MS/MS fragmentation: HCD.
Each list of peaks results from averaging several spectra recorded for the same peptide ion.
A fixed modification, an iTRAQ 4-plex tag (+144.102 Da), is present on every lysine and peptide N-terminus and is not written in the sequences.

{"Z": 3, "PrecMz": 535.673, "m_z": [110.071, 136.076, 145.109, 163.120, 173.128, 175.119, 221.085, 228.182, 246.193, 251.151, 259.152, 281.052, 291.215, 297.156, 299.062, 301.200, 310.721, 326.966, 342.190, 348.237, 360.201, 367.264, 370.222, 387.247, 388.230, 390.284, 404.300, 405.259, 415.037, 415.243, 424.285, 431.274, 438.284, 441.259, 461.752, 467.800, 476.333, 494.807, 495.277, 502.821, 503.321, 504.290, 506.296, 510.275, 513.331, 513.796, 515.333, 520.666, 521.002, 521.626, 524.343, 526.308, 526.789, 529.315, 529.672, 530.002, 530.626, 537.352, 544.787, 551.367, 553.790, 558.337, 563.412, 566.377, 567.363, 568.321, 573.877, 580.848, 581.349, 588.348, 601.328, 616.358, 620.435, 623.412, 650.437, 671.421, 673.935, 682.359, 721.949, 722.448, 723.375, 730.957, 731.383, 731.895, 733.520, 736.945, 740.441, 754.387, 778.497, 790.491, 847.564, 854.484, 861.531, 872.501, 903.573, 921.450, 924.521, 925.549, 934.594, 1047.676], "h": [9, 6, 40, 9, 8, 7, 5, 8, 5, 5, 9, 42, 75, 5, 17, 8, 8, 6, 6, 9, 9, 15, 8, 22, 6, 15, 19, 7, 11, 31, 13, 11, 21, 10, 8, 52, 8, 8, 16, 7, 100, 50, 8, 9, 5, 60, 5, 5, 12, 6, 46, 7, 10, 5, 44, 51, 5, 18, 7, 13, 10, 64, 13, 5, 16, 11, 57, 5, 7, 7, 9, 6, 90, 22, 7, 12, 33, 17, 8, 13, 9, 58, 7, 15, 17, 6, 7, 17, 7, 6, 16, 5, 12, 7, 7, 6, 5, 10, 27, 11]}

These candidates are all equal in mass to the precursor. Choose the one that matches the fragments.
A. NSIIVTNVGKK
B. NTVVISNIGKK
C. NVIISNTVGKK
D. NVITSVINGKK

Which one? B, NTVVISNIGKK. Series b and y, matched ions: 10 for A, 20 for B, 9 for C and 8 for D.

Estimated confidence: confident, 99%
Matched peaks:
y1+: 291.215
y2+: 563.412
y3+: 620.435
y3++: 310.721
y4+: 733.520
y4++: 367.264
y5+: 847.564
y5++: 424.285
y6+: 934.594
y6++: 467.800
y7+: 1047.676
y7++: 524.343
y8++: 573.877
y9++: 623.412
y10++: 673.935
b1+: 259.152
b2+: 360.201
b4+: 558.337
b5+: 671.421
b7+: 872.501
y7-H2O++: 515.333
b2-H2O+: 342.190
b3-H2O+: 441.259
b6-H2O+: 740.441
b7-H2O+: 854.484
a3+: 431.274
parent-H2O+++: 529.672
parent-NH3+++: 530.002
whole tag: 145.109